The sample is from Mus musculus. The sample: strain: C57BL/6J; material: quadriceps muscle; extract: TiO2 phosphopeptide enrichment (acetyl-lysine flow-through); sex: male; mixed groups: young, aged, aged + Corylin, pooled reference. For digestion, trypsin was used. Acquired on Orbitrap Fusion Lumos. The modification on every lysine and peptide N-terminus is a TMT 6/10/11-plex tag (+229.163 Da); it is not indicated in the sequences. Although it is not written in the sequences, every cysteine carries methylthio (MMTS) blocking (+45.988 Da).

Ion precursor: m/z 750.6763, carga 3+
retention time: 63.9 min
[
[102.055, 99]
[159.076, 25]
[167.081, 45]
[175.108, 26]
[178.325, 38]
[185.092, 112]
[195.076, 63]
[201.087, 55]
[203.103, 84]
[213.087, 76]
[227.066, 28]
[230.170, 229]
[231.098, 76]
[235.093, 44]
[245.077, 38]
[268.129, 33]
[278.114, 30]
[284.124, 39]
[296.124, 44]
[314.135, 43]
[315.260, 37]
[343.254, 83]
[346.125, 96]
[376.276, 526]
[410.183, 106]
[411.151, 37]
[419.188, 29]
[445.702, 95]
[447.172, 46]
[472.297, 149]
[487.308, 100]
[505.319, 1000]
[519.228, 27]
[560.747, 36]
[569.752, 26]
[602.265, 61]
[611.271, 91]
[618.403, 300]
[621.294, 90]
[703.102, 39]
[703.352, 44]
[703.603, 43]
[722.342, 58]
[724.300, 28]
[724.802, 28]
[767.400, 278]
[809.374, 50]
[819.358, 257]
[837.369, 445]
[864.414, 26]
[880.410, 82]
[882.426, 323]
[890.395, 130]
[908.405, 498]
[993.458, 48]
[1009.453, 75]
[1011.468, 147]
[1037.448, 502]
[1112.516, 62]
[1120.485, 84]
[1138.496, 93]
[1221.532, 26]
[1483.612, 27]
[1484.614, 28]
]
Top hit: IECESAETTEDCIEK [almost certain]
Molecular formula: C85[13C]8H154N18[15N]2O35S4
Theoretical neutral mass: 2248.9977 Da
Precursor mass error: +4.1 ppm
Matched intensity: 85%
Bonds covered: 13 of 14
Neutral mass: 2249.007 Da
Explained peaks:
[
[102.055, 99] "imm E"
[159.076, 25] "int. SA"
[167.081, 45] "?"
[175.108, 26] "int. TT-CO"
[178.325, 38] "?"
[185.092, 112] "int. TT-H2O"
[195.076, 63] "?"
[201.087, 55] "int. AE"
[203.103, 84] "int. TT"
[213.087, 76] "int. ET-H2O"
[227.066, 28] "int. ED-H2O"
[230.170, 229] "tag ion"
[231.098, 76] "int. ET"
[235.093, 44] "?"
[245.077, 38] "int. ED"
[268.129, 33] "?"
[278.114, 30] "?"
[284.124, 39] "?"
[296.124, 44] "?"
[314.135, 43] "?"
[315.260, 37] "a1"
[343.254, 83] "b1"
[346.125, 96] "int. TED"
[376.276, 526] "y1"
[410.183, 106] "?"
[411.151, 37] "?"
[419.188, 29] "?"
[445.702, 95] "?"
[447.172, 46] "int. TTED"
[472.297, 149] "b2"
[487.308, 100] "y2-H2O"
[505.319, 1000] "y2"
[519.228, 27] "?"
[560.747, 36] "?"
[569.752, 26] "?"
[602.265, 61] "?"
[611.271, 91] "?"
[618.403, 300] "y3"
[621.294, 90] "b3"
[703.102, 39] "?"
[703.352, 44] "?"
[703.603, 43] "?"
[722.342, 58] "?"
[724.300, 28] "?"
[724.802, 28] "?"
[767.400, 278] "y4"
[809.374, 50] "a5"
[819.358, 257] "b5-H2O"
[837.369, 445] "b5"
[864.414, 26] "y5-H2O"
[880.410, 82] "a6"
[882.426, 323] "y5"
[890.395, 130] "b6-H2O"
[908.405, 498] "b6"
[993.458, 48] "y6-H2O"
[1009.453, 75] "a7"
[1011.468, 147] "y6"
[1037.448, 502] "b7"
[1112.516, 62] "y7"
[1120.485, 84] "b8-H2O"
[1138.496, 93] "b8"
[1221.532, 26] "b9-H2O"
[1483.612, 27] "b11"
[1484.614, 28] "b11 isotope"
]